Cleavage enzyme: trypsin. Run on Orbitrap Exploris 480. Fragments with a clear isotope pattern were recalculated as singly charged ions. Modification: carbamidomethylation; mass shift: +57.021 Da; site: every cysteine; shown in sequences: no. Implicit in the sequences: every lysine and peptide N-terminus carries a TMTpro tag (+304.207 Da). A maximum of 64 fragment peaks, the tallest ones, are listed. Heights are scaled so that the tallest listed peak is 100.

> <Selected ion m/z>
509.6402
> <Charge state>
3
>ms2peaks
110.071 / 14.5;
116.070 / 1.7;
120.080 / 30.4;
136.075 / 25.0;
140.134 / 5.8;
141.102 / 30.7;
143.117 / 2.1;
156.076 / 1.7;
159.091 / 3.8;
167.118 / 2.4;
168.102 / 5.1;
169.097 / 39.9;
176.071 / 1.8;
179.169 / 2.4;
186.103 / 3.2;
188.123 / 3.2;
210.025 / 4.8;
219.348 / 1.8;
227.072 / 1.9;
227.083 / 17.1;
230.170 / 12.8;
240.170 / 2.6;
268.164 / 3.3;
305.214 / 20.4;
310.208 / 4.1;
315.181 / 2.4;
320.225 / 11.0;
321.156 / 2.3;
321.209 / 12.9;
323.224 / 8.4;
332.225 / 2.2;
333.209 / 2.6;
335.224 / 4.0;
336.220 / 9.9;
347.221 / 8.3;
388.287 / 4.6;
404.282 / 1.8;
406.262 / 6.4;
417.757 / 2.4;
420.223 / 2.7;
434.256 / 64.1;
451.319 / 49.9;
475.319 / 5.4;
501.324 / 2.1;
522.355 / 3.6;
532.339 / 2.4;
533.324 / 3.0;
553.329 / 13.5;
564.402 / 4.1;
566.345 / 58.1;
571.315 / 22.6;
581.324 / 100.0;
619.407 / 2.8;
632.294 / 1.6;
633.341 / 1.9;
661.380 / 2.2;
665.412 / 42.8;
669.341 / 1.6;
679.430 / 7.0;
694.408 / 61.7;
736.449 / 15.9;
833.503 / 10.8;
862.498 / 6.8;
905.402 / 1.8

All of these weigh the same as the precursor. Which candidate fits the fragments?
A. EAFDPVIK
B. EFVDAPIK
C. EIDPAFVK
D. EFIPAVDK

Option D.

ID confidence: near certain
Peak identities: {"581.324": "b2", "434.256": "b1", "694.408": "b3", "566.345": "y2", "451.319": "y1", "665.412": "y3", "169.097": "int PA", "141.102": "int PA-CO", "120.080": "F immonium", "305.214": "intact tag", "736.449": "y4", "553.329": "a2", "833.503": "y5", "862.498": "b5", "406.262": "a1", "268.164": "int PAV", "333.209": "y3++"}